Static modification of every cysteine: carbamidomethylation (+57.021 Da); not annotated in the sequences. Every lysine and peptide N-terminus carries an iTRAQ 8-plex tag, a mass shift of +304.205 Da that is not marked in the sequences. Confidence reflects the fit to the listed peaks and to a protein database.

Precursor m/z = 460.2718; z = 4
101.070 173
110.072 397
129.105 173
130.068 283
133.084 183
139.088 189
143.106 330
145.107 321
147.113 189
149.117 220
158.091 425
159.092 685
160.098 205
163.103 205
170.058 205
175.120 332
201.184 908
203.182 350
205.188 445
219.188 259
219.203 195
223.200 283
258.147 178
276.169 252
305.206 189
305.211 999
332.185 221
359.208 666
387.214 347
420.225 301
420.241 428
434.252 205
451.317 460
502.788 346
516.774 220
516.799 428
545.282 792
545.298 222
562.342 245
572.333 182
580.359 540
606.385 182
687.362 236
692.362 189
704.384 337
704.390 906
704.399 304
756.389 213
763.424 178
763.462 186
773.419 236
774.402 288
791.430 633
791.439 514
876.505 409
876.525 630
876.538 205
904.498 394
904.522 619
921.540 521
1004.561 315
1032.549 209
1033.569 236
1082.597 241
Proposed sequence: RQDSLQLIEK
Confidence: 0.90
PTMs: only the fixed ones
Formula: C66[13C]14H140N22[15N]2O24
Calculated monoisotopic mass: 1837.0883 Da
Mass error: -16.4 ppm
Matched intensity: 24%
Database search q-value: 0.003
Stretches of unproven order: R1-D3, Q6-I8
Fragment assignments: {"101.07": "imm Q", "305.21": "whole tag", "387.21": "b4-H2O++", "451.32": "y1", "562.34": "y2-H2O", "580.36": "y2", "704.40": "b3", "773.42": "b4-H2O", "774.40": "b4-NH3", "791.43": "b4", "876.53": "a5", "904.52": "b5"}

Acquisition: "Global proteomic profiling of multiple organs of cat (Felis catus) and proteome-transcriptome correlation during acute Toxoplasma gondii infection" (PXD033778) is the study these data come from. This one is from Felis catus. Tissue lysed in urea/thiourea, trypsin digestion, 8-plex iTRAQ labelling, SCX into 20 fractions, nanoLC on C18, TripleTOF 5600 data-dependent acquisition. Conditions of this sample: time: 7 days post-infection. Protease for the digest: trypsin. Mass spectrometer used: TripleTOF 5600.